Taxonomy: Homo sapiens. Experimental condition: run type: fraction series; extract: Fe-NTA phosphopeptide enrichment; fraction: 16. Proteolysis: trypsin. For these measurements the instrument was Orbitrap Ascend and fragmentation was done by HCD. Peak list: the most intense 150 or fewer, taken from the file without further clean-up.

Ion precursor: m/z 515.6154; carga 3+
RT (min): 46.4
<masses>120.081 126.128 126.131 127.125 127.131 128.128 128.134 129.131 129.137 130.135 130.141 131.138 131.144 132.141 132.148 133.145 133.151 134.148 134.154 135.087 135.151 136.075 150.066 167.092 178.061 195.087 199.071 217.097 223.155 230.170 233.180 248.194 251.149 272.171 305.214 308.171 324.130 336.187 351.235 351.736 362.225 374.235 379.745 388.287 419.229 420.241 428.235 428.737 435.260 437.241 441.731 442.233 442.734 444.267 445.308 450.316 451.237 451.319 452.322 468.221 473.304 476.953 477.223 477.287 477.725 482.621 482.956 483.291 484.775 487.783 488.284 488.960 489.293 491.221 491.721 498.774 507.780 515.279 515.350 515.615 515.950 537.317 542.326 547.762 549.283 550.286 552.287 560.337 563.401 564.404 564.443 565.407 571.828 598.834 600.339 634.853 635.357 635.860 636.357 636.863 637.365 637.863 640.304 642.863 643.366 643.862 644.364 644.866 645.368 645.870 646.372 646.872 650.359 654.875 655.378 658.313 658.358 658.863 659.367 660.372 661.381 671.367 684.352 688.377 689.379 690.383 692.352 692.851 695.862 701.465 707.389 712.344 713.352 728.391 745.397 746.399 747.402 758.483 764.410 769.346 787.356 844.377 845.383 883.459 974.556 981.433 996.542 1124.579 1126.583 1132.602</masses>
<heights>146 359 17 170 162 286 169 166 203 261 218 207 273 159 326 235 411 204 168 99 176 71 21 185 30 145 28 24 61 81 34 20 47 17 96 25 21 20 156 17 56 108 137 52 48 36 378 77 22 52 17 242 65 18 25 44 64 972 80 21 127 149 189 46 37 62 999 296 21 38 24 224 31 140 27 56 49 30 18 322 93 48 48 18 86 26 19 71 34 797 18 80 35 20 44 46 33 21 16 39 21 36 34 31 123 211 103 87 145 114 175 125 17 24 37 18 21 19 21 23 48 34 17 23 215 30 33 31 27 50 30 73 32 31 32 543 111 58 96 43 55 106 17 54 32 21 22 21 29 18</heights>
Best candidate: [TMTpro]-S[Phospho]VSEGHLK[TMTpro], probability 99%
Elemental formula: C52[13C]14H112N13[15N]4O22P | Precursor error: -0.8 ppm | Bonds covered: 7 of 7 | Taxon: Homo sapiens | Neutral mass: 1543.824 Da | Residues whose order the peaks leave open: none
Fragment matches: reporter ion = 126.128; reporter ion = 126.131; reporter ion = 127.125; reporter ion = 127.131; reporter ion = 128.128; reporter ion = 128.134; reporter ion = 129.131; reporter ion = 129.137; reporter ion = 130.135; reporter ion = 130.141; reporter ion = 131.138; reporter ion = 131.144; reporter ion = 132.141; reporter ion = 132.148; reporter ion = 133.145; reporter ion = 133.151; reporter ion = 134.148; reporter ion = 134.154; reporter ion = 135.151; internal GH-CO = 167.092; internal GH = 195.087; internal HL-CO = 223.155; internal HL = 251.149; tag ion = 305.214; internal GHL = 308.171; internal EGH = 324.130; y3++ = 351.235; y3++ 13C = 351.736; y4++ = 379.745; y5-H2O++ = 435.260; b6-H3PO4++ = 442.233; b6-H3PO4++ 13C = 442.734; y5++ = 444.267; y1 = 451.319; y1 13C = 452.322; b2-H3PO4 = 473.304; precursor-H3PO4+++ = 482.956; precursor-H3PO4+++ 13C = 483.291; y6++ = 487.783; y6++ 13C = 488.284; b6++ = 491.221; b6++ 13C = 491.721; b7-H3PO4++ = 498.774; precursor+++ = 515.615; precursor+++ 13C = 515.950; y7++ = 537.317; b7++ = 547.762; b3-H3PO4 = 560.337; y2 = 564.404; y2 13C = 565.407; b3-H2O = 640.304; b3 = 658.313; b4-H3PO4 = 689.379; b4-H3PO4 13C = 690.383; y3 = 701.465; b5-H3PO4 = 746.399; b5-H3PO4 13C = 747.402; y4 = 758.483; b4-H2O = 769.346; b4 = 787.356; b5 = 844.377; b5 13C = 845.383; b6-H3PO4 = 883.459; y6 = 974.556; b6 = 981.433; b7-H3PO4 = 996.542